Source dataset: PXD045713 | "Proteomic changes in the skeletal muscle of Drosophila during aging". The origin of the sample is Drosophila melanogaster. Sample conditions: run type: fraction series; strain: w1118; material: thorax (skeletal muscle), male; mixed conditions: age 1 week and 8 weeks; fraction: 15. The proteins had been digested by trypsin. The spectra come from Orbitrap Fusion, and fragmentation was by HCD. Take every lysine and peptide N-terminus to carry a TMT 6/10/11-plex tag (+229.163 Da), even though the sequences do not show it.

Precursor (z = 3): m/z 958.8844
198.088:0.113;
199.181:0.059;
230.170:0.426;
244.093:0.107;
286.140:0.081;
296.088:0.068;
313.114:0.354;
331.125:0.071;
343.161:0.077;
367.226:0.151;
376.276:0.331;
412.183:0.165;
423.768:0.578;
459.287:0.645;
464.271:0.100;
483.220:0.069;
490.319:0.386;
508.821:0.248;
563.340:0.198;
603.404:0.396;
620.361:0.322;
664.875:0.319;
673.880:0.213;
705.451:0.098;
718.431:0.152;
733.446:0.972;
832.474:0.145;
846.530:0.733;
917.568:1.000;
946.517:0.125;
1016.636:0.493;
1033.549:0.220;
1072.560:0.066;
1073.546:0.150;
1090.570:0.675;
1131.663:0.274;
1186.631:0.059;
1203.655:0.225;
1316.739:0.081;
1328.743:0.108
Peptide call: SFVGLLAVDQSVLLLGSNNDLNK
Confidence in the match: 0.99
Mods: only the fixed ones
Elemental formula: C123[13C]8H218N30[15N]2O39
Error: +1.6 ppm
Explained intensity: 76%
Bonds covered: 18 of 22
Fragment matches:
376.276  y(1) +K
490.319  y(2) +N
603.404  y(3) +L
718.431  y(4) +D
832.474  y(5) +N
946.517  y(6) +N
1033.549  y(7) +S
1090.570  y(8) +G
1203.655  y(9) +L
1316.739  y(10) +L
464.271  b(2) +SF
563.340  b(3) +V
620.361  b(4) +G
733.446  b(5) +L
846.530  b(6) +L
917.568  b(7) +A
1016.636  b(8) +V
1131.663  b(9) +D
1072.560  y(8)-H2O
1073.546  y(8)-NH3
1186.631  y(9)-NH3
1328.743  b(11)-H2O
705.451  a(5)
244.093  internal DQ
286.140  internal AVD
313.114  internal DQS-H2O
331.125  internal DQS
343.161  internal VDQ
230.170  whole tag